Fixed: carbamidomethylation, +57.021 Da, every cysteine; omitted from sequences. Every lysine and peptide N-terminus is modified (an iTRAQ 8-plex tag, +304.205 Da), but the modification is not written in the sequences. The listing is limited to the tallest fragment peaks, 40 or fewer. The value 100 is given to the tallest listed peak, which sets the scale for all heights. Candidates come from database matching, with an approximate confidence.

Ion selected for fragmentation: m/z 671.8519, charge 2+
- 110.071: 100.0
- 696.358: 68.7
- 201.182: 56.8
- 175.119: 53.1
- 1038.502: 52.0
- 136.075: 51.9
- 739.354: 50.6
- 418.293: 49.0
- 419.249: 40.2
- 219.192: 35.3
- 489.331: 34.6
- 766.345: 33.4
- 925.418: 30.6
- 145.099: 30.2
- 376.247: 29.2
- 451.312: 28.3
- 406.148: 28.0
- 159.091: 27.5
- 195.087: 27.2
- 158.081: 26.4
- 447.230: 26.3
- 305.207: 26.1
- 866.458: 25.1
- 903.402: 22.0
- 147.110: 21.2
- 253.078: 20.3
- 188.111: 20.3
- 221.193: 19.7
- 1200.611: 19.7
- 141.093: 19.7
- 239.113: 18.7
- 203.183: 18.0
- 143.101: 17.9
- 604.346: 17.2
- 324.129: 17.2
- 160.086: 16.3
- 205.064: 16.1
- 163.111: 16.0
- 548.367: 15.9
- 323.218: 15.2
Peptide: LADFGSCLR
Reliability: 0.90
Close rivals: none found
Mods: only the fixed ones | Monoisotopic mass: 1341.7018 Da | Error: -9.3 ppm | Explained intensity: 18% | Bonds covered: 4 of 8 | Observed mass: 1341.689 Da | Stretches of unproven order: F4-L8
Peak assignments:
y1+: 175.12
y6+: 739.35
y8+: 925.42
b1+: 418.29
b2+: 489.33

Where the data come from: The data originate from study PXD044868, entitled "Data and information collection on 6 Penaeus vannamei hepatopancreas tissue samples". Taxonomy: Penaeus vannamei. Experimental condition: material: hepatopancreas; treatment: white spot syndrome virus infection; time: 12 h post infection. Proteins were cut into peptides with trypsin. Data were collected on Q Exactive HF.